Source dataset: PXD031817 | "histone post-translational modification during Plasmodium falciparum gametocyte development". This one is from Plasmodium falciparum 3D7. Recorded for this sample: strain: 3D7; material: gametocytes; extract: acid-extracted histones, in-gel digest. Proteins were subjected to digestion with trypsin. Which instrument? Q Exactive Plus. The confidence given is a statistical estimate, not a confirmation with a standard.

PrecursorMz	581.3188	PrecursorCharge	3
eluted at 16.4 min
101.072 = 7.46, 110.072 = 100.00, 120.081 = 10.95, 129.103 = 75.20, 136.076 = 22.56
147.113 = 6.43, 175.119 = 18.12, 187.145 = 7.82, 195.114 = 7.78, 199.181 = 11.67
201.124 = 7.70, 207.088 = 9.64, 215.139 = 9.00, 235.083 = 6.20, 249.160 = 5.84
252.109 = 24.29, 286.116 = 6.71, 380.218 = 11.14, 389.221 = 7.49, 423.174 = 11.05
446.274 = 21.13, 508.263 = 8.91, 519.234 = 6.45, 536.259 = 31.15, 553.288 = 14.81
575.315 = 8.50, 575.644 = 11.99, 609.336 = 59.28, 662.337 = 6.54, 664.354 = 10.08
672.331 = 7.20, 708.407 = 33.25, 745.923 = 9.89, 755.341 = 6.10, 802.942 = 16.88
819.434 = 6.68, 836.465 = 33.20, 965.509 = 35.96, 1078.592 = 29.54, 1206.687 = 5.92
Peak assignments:
- 101.072: immonium Q
- 110.072: immonium H
- 136.076: immonium Y
- 175.119: y1
- 201.124: int(SI)
- 235.083: b2-NH3
- 252.109: b2
- 286.116: int(NGN)
- 380.218: b7-H2O 2+
- 389.221: b7 2+
- 423.174: b4
- 446.274: y4
- 508.263: a5
- 519.234: b5-NH3
- 536.259: b5
- 575.315: parent-H2O 3+
- 575.644: parent-NH3 3+
- 609.336: y5
- 664.354: b6
- 708.407: y6
- 745.923: y13 2+
- 802.942: y14 2+
- 819.434: y7-NH3
- 836.465: y7
- 965.509: y8
- 1078.592: y9
- 1206.687: y10
Proposed peptide: HNGNLKLEQVYSIAR (confidence 99%)
Mods: none; Elemental formula: C76H124N24O23; Precursor error: +4.3 ppm; Share of listed intensity explained: 76%; Bond coverage: 11 of 14; Species: Plasmodium falciparum; Measured neutral mass: 1740.935 Da; Stretches of unproven order: G3-N4, S12-A14